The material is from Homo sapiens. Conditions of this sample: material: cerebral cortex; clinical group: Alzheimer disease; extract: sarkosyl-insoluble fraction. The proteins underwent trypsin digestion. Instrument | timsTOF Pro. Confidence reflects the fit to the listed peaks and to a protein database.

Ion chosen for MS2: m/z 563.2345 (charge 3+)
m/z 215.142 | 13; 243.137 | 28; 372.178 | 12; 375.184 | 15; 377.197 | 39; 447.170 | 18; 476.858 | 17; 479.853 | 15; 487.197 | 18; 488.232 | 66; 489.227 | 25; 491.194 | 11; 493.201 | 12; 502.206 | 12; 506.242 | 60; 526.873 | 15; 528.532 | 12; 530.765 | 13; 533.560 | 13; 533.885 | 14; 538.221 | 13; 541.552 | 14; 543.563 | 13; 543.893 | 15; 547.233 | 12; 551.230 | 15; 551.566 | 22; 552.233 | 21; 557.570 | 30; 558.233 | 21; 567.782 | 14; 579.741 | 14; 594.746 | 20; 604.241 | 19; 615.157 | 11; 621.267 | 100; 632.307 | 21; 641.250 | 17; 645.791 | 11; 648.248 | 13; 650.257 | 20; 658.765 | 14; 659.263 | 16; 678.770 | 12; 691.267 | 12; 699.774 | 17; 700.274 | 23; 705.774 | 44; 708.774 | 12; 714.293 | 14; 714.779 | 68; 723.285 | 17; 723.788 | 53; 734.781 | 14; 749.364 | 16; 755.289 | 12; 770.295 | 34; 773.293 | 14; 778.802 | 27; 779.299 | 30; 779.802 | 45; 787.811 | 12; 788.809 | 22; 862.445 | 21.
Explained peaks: 377.197 y3 +MAR, 506.242 y4 +E, 621.267 y5 +D, 749.364 y6 +K, 375.184 y6 2+, 862.445 y7 +L, 567.782 y10 2+ +GQS, 658.765 y11 2+ +E[+52.9115], 723.285 y12 2+ +E, 787.811 y13 2+ +E, 243.137 b2 +LE, 372.178 b3 +E, 488.232 y4-H2O, 604.241 y5-NH3, 530.765 y9-NH3 2+, 650.257 y11-NH3 2+, 714.779 y12-NH3 2+, 778.802 y13-H2O 2+, 779.299 y13-NH3 2+, 215.142 a2, 659.263 y11 2+ M+1, 779.802 y13-NH3 2+ M+1
ID: LEEEGQSLKDEMAR with an iron(III) ion in place of three protons (+52.911 Da) (unlocalised)
Match probability: 90%
Protein: Glial fibrillary acidic protein (GFAP, P14136)
Organism: Homo sapiens
Measured neutral mass: 1686.682 Da